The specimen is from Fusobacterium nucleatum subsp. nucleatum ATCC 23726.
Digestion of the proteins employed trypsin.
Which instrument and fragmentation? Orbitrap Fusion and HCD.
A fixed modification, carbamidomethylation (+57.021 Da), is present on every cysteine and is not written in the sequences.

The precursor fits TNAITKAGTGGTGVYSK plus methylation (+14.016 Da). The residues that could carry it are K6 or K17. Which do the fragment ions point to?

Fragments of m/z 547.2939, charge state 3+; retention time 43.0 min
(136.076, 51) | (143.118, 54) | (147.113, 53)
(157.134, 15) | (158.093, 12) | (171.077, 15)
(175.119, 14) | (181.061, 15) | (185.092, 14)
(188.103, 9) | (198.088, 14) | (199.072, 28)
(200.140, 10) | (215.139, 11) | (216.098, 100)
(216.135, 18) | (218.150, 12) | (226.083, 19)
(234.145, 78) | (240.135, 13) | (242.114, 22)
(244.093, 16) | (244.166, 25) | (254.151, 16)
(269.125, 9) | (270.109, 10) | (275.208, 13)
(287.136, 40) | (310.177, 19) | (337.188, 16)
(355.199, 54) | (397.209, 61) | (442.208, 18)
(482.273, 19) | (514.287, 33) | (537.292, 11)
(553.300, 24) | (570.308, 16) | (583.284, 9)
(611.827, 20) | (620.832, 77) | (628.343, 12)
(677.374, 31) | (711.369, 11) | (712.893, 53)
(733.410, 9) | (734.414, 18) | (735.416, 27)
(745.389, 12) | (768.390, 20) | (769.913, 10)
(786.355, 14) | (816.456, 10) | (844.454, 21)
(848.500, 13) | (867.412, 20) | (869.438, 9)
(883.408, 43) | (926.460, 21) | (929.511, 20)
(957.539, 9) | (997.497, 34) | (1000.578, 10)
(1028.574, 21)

Compatible with y1 at 147.113, y2 at 234.145 and y3 at 397.209: K6. Not compatible: K17. Localized to K6: TNAITK[Methyl]AGTGGTGVYSK.

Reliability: probable, 90%
Annotated peaks:
- y1, 147.11
- y2, 234.15
- y3, 397.21
- y5, 553.30
- y7, 711.37
- y8, 768.39
- y9, 869.44
- y10, 926.46
- y11, 997.50
- y12²⁺, 570.31
- y13²⁺, 620.83
- y14²⁺, 677.37
- y15²⁺, 712.89
- y16²⁺, 769.91
- b2, 216.10
- b3, 287.14
- b10, 929.51
- y2-H2O, 216.14
- y13-H2O²⁺, 611.83
- b2-H2O, 198.09
- b2-NH3, 199.07
- b3-H2O, 269.13
- b3-NH3, 270.11
- a2, 188.10
- int IT, 215.14
- int TK[Methyl], 244.17
- imm. Y, 136.08